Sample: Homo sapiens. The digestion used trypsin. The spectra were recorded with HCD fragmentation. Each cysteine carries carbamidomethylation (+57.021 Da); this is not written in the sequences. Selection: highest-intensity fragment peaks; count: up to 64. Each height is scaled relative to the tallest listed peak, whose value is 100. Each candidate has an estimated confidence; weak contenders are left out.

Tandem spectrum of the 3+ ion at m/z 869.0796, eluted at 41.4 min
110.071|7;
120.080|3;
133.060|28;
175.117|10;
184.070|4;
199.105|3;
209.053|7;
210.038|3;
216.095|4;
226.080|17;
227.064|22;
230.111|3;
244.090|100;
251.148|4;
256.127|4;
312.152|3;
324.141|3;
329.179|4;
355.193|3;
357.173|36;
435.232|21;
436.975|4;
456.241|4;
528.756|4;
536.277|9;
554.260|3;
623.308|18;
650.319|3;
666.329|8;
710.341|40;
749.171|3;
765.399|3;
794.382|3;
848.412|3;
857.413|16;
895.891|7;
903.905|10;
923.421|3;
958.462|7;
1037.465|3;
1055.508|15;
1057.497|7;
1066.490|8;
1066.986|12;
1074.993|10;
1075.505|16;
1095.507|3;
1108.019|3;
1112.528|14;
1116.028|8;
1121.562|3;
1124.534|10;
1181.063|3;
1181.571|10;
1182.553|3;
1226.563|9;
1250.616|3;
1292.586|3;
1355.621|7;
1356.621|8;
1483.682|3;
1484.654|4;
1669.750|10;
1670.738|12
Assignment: DQLVTQLHWQENGPTFSSTPYR as its M+1 isotope
Conf.: 0.85
Not ruled out: none of these - 0.15
Elemental formula: C116H170N32O37
Theoretical neutral mass: 2603.2405 Da
Explained intensity: 79%
Backbone bonds with an ion: 17 of 21
Species: Homo sapiens
Neutral mass: 2604.217 Da (M+1 peak)
Peak identities: 110.071 (immonium H), 120.080 (immonium F), 175.117 (y1), 199.105 (int. PT), 216.095 (a2), 226.080 (b2-H2O), 227.064 (b2-NH3), 230.111 (int. TQ), 244.090 (b2), 251.148 (int. LH), 256.127 (int. GPT), 324.141 (int. HW), 329.179 (a3), 357.173 (b3), 435.232 (y3), 456.241 (b4), 536.277 (y4), 623.308 (y5), 710.341 (y6), 857.413 (y7), 903.905 (y15(2+)), 958.462 (y8), 1055.508 (y9), 1066.490 (y18-NH3(2+)), 1066.986 (y18-NH3(2+) 13C), 1074.993 (y18(2+)), 1075.505 (y18(2+) 13C), 1095.507 (y10-NH3), 1112.528 (y10), 1116.028 (y19-NH3(2+)), 1121.562 (b9), 1124.534 (y19(2+)), 1181.063 (y20(2+)), 1181.571 (y20(2+) 13C), 1226.563 (y11), 1355.621 (y12), 1356.621 (y12 13C), 1669.750 (y14)